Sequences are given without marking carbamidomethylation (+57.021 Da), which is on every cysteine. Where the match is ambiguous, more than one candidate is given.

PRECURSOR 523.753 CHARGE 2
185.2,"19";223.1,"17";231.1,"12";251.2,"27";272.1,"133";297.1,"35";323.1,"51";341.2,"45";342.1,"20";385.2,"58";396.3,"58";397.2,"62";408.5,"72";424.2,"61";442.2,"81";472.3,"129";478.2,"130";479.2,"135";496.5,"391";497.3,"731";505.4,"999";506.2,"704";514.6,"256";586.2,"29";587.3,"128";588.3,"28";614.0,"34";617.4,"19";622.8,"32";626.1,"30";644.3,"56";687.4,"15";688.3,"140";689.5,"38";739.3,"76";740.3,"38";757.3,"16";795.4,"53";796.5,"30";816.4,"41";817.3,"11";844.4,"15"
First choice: ETQTDSISR[+10.0083]
Certainty: firm
Modifications: a heavy SILAC label on R9 | Backbone bonds with an ion: 7 of 8 | Source protein: Protein phosphatase 1 regulatory subunit 12A (PPP1R12A, O14974) | Protein's organism: Homo sapiens
Peak annotations: y1 at 185.2; y2 at 272.1; b3-H2O at 341.2; y3 at 385.2; b4-H2O at 442.2; y4 at 472.3; prec-H2O++ at 514.6; y5 at 587.3; y5 M+1 at 588.3; b6-H2O at 644.3; y6 at 688.3; y6 M+1 at 689.5; b7-H2O at 757.3; y7 at 816.4; y7 M+1 at 817.3; b8-H2O at 844.4

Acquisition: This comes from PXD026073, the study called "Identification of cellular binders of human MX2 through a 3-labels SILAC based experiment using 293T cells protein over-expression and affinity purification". The sample was taken from Homo sapiens. Experimental condition: strain: 293T; material: cell lysate; extract: streptavidin affinity purification. For digestion, trypsin was used. The instrument used was LTQ Orbitrap Velos. Low-resolution MS/MS; allow 0.5 m/z on fragment masses.